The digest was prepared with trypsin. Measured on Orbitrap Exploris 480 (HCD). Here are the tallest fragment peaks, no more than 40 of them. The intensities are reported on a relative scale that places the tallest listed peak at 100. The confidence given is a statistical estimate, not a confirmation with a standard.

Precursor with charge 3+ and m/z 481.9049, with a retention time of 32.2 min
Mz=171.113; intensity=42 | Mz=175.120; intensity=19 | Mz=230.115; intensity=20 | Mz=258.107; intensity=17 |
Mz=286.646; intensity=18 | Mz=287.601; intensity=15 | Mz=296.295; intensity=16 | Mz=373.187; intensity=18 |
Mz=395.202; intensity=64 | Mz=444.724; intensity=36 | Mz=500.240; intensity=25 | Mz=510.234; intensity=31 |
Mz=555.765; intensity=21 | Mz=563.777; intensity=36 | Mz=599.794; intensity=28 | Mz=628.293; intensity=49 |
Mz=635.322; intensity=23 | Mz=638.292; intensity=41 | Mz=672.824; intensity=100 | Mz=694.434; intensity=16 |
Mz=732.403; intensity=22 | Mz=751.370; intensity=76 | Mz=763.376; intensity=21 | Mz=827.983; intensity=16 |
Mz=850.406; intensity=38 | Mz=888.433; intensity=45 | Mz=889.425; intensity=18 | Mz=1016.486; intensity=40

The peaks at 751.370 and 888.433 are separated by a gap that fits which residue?
Gap 137.063: histidine (H), residue mass 137.059.

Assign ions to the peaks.
175.12 is y1; 395.20 is y3; 510.23 is y4; 638.29 is y5; 751.37 is y6; 888.43 is y7; 444.72 is y7++; 1016.49 is y8; 672.82 is y11++; 171.11 is b2; 500.24 is y8-NH3++; 563.78 is y9-H2O++; 628.29 is y10-H2O++; 230.12 is internal-EQ-CO; 258.11 is internal-EQ

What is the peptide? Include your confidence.
1. VAEQQHLQDGYR	almost certain

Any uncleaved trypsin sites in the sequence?
None present.